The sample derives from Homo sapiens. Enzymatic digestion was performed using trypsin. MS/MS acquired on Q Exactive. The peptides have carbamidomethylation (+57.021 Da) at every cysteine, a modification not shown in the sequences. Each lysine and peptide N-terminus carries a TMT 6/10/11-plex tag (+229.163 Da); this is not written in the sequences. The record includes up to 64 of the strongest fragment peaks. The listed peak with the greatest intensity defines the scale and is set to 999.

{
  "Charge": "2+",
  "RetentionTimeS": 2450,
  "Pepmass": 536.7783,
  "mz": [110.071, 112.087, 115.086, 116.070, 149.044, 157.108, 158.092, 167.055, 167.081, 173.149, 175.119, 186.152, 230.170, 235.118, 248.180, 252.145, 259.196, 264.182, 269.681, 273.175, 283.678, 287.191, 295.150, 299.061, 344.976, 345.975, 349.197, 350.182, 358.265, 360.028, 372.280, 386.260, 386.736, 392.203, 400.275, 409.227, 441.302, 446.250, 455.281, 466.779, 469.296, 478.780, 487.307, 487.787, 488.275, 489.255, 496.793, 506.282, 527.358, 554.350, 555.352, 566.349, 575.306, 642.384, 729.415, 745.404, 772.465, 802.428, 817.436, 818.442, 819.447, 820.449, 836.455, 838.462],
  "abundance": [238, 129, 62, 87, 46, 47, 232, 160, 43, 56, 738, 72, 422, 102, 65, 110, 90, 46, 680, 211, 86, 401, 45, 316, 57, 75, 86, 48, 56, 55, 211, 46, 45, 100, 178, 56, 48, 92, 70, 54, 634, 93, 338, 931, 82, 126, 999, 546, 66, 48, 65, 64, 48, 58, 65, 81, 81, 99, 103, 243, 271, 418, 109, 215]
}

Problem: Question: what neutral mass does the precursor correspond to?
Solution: The expression (m/z − 1.00728) × 2 evaluates to 1071.542 Da.

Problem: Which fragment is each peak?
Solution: 175.119 is y_1 +R | 409.227 is y_3 +PH | 506.282 is y_4 +P | 287.191 is b_1 +G | 400.275 is b_2 +I | 157.108 is y_1-H2O | 158.092 is y_1-NH3 | 295.150 is y_2-NH3 | 392.203 is y_3-NH3 | 488.275 is y_4-H2O | 489.255 is y_4-NH3 | 575.306 is y_5-H3PO4 | 469.296 is b_3-H3PO4 | 566.349 is b_4-H3PO4 | 259.196 is a_1 | 372.280 is a_2 | 487.787 is prec-H3PO4 2+ | 235.118 is internal PH | 110.071 is imm H | 112.087 is imm R-NH3 | 230.170 is intact tag

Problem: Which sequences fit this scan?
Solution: GIS[Phospho]PPHR
Chance of being right: 99%
Next best: none

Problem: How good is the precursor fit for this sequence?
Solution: Expected m/z 536.7787; deviation -0.8 ppm.